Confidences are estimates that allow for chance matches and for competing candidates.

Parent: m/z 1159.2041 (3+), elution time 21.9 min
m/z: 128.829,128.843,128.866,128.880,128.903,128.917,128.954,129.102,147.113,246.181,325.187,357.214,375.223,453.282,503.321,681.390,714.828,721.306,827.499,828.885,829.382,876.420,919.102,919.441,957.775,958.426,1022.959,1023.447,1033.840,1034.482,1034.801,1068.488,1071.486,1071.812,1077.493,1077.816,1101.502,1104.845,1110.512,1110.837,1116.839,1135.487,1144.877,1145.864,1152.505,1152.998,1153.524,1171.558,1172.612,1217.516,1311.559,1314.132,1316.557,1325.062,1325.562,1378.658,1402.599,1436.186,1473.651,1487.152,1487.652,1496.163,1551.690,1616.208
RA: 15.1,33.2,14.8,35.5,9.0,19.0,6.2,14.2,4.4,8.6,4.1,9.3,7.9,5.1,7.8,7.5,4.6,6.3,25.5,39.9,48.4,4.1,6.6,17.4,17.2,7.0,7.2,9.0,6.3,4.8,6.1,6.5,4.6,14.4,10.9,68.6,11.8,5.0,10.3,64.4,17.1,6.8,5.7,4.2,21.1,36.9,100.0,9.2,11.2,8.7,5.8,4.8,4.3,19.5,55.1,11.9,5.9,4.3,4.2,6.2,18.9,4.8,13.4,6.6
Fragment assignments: y1 +K = 147.113, y2 +V = 246.181, y3 +E = 375.223, y4 +K = 503.321, y8 = 827.499, y11 +ESE = 1172.612, b6 = 721.306, b9 +ERE = 1135.487, b11++ +HR = 714.828, b13++ +LD = 828.885, b15++ +QM = 958.426, b16++ +E = 1022.959, b19++ +SGD = 1152.505, b22++ +ESE = 1325.062, b26++ = 1487.152, y1-H2O = 129.102, y3-H2O = 357.214, b22-NH3++ = 1316.557, p-NH3+++ = 1153.524, internal-PGGL = 325.187, internal-PGGLK = 453.282, b13++ M+1 = 829.382, b19++ M+1 = 1152.998, b22++ M+1 = 1325.562, b26++ M+1 = 1487.652
Possible identities:
- FTELDDEREHRLDQMESGDESEPGGLKEVK (confidence 0.90)
Theoretical neutral mass: 3474.5845 Da
Mass error: +1.7 ppm
Matched intensity: 48%
Backbone bonds with an ion: 12 of 29
Source protein: DNA-directed RNA polymerase subunit beta (rpoB, B2UQY2)
Residues: 992-1021
Taxon: Akkermansia muciniphila
Precursor neutral mass: 3474.590 Da

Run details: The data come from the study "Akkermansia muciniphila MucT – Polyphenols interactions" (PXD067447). Species of origin: Akkermansia muciniphila ATCC BAA-835. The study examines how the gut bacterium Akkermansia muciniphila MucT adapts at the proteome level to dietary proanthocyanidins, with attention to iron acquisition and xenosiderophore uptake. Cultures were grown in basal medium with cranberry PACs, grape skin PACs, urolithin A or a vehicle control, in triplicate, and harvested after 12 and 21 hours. Conditions of this sample: strain: MucT (ATCC BAA-835); material: cells; medium: basal medium; treatment: vehicle control; time: 21 h. The peptides come from proteins digested with trypsin. MS/MS on Orbitrap Exploris 480, fragmentation by HCD.